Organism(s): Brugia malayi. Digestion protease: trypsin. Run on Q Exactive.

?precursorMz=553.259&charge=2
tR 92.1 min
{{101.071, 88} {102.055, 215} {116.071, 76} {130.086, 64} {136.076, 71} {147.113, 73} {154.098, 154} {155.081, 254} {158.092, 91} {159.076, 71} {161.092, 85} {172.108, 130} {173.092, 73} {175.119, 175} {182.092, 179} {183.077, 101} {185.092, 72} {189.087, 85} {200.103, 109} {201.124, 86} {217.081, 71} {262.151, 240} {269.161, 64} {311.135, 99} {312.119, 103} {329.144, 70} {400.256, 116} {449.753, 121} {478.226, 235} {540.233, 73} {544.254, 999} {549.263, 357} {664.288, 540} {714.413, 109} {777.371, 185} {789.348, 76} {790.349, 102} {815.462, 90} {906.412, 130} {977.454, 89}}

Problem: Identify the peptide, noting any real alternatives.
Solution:
- QAELDASESR 99%

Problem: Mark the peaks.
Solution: 101.071 a1; 102.055 immonium E; 158.092 y1-NH3; 159.076 int. AS; 172.108 a2; 175.119 y1; 182.092 b2-H2O; 183.077 b2-NH3; 189.087 int. SE-CO; 200.103 b2; 217.081 int. SE; 262.151 y2; 311.135 b3-H2O; 312.119 b3-NH3; 329.144 b3; 478.226 y4; 540.233 b5-NH3; 544.254 parent-H2O^2; 549.263 y5; 664.288 y6; 777.371 y7; 906.412 y8; 977.454 y9

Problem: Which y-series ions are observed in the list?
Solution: y1, y2, y4, y5, y6, y7, y8 and y9.

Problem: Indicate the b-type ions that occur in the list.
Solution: b2 and b3.